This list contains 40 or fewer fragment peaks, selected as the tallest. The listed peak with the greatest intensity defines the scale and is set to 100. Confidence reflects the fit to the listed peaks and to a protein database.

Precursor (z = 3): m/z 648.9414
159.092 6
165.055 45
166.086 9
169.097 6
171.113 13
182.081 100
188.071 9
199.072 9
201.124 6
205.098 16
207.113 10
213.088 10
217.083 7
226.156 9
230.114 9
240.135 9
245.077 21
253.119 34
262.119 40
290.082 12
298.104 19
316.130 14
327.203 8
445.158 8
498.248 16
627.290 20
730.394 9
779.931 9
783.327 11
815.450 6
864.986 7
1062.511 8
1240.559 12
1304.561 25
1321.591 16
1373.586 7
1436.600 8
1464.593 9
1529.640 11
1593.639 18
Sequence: FNVHEKTM(ox)EGDC(cam)EVAY
ID confidence: near certain
Formula: C82H121N21O30S2
Precursor mass error: -0.3 ppm
Precursor neutral mass: 1943.802 Da
Stretches of unproven order: F1-N2, V3-H4, K6-D11
Fragment assignments:
171.11  internal VA
182.08  y1
253.12  y2
262.12  b2
290.08  internal C(cam)E
498.25  b4
627.29  b5
1240.56  b11-CH4SO
1304.56  b11
1436.60  a12
1464.59  b12
1529.64  b13-CH4SO
1593.64  b13

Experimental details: The biological source of the sample is Caenorhabditis elegans. Recorded for this sample: strain: syp-4::ha(ie29); gfp::cosa-1(meIs8); genotype: HA-tagged SYP-4, GFP-tagged COSA-1; material: meiotic nuclei from germline; time: young adult (48 hours after L1); medium: peptone-enriched nematode growth medium with E. coli OP50; treatment: bait: anti-HA antibody (SYP-4::HA); extract: anti-HA immunoprecipitation, in-gel digestion. Proteins were digested with chymotrypsin.